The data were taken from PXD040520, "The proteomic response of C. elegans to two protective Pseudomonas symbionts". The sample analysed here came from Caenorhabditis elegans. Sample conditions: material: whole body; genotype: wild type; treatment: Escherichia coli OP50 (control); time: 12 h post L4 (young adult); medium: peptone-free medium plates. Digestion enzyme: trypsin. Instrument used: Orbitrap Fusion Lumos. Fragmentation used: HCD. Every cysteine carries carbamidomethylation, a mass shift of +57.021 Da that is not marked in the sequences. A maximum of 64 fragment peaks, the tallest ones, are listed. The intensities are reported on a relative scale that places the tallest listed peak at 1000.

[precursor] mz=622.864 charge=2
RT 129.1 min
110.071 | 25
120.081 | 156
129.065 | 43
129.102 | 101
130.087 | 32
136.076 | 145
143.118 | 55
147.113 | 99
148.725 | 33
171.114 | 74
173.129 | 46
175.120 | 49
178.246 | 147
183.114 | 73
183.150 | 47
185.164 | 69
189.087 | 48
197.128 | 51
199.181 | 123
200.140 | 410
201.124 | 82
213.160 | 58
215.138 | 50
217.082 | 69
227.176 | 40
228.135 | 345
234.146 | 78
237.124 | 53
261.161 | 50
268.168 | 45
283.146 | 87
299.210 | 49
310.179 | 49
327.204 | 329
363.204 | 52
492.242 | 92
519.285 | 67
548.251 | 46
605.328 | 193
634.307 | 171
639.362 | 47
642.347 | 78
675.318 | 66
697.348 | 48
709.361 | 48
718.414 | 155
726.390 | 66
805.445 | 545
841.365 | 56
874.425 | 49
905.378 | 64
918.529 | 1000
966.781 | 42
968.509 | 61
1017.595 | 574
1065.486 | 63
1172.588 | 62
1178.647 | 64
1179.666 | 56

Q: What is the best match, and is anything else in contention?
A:
- NLVLSLIETSR 99%

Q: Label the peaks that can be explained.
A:
173.129 → int(LS-CO)
175.120 → y1
183.114 → int(LS-H2O)
185.164 → int(LV-CO)
189.087 → int(TS)
199.181 → int(LI-CO)
200.140 → a2
201.124 → int(LS)
213.160 → int(LV)
227.176 → int(LI)
228.135 → b2
299.210 → a3
310.179 → b3-NH3
327.204 → b3
363.204 → y3
492.242 → y4
605.328 → y5
718.414 → y6
805.445 → y7
918.529 → y8
1017.595 → y9

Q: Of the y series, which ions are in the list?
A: y1, y3, y4, y5, y6, y7, y8 and y9.

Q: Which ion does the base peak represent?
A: Assignment for m/z 918.529: y8, i.e. the last 8 residues (LSLIETSR), charge 1+.